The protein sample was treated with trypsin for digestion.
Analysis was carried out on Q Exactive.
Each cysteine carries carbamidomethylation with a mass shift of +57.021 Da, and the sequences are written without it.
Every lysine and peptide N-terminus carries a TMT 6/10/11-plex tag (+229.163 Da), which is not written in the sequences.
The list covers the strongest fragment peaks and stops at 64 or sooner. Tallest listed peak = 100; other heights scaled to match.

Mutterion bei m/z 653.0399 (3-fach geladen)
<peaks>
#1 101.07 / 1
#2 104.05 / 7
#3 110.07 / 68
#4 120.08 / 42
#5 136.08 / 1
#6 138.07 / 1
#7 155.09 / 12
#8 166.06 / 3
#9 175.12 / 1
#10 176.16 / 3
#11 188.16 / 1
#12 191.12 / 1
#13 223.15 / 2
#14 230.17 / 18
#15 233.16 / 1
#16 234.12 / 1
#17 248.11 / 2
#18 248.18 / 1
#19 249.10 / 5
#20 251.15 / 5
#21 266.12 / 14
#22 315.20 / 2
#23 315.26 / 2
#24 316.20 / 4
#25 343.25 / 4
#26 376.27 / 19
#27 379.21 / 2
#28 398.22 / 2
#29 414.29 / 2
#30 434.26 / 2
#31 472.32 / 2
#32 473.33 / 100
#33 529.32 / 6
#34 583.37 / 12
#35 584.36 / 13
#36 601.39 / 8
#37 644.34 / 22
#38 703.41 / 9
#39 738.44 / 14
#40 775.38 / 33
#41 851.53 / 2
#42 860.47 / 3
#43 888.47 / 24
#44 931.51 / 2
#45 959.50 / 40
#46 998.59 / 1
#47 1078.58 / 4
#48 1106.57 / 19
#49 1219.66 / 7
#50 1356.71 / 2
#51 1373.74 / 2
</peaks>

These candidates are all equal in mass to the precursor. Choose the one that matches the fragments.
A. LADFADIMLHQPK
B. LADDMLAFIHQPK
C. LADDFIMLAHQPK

The peptide is LADDMLAFIHQPK (B).

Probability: 99%
Marked peaks: 376.27 -> y1 | 473.33 -> y2 | 601.39 -> y3 | 738.44 -> y4 | 851.53 -> y5 | 998.59 -> y6 | 343.25 -> b1 | 414.29 -> b2 | 529.32 -> b3 | 644.34 -> b4 | 775.38 -> b5 | 888.47 -> b6 | 959.50 -> b7 | 1106.57 -> b8 | 1219.66 -> b9 | 1356.71 -> b10 | 583.37 -> y3-H2O | 584.36 -> y3-NH3 | 315.26 -> a1 | 860.47 -> a6 | 931.51 -> a7 | 1078.58 -> a8 | 223.15 -> int(IH-CO) | 251.15 -> int(IH) | 266.12 -> int(HQ) | 379.21 -> int(IHQ) | 398.22 -> int(FIH) | 101.07 -> imm Q | 104.05 -> imm M | 110.07 -> imm H | 120.08 -> imm F | 230.17 -> intact tag